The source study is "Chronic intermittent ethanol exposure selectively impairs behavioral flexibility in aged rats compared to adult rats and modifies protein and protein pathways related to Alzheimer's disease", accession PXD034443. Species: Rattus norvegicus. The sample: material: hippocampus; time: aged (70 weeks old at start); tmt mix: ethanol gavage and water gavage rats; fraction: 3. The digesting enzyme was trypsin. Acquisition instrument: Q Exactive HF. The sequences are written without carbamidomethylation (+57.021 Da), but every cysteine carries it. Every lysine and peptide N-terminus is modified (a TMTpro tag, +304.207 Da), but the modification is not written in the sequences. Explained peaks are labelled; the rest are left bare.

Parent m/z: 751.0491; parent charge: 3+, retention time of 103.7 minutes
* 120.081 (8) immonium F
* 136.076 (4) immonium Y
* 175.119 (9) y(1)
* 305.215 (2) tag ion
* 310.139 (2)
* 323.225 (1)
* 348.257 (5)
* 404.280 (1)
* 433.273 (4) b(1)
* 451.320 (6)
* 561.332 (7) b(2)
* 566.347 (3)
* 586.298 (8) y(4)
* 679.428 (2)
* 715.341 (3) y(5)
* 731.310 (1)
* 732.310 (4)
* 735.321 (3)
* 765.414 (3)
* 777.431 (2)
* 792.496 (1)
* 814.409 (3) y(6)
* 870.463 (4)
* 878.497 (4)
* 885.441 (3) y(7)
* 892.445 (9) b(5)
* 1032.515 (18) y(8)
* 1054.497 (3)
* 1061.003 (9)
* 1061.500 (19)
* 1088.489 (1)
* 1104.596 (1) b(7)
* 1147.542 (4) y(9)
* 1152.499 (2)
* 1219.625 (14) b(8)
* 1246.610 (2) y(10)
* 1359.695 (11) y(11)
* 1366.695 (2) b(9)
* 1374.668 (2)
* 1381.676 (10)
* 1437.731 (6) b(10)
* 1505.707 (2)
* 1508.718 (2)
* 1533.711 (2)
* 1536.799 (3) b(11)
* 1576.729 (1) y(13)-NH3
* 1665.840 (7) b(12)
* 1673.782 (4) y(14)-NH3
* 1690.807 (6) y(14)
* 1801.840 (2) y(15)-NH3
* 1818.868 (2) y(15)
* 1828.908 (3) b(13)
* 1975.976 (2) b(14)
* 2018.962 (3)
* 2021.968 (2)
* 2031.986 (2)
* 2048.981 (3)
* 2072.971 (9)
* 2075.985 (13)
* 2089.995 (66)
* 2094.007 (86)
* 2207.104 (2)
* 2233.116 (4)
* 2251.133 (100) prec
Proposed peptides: {"QQPPDLVDFAVEYFTR + a sodium ion in place of a proton (+21.982 Da) (site open)": 0.90}
Protein: cAMP-dependent protein kinase type II-alpha regulatory subunit (Prkar2a, P12368); Position in protein: 24-39; Species: Rattus norvegicus; Neutral mass: 2250.125 Da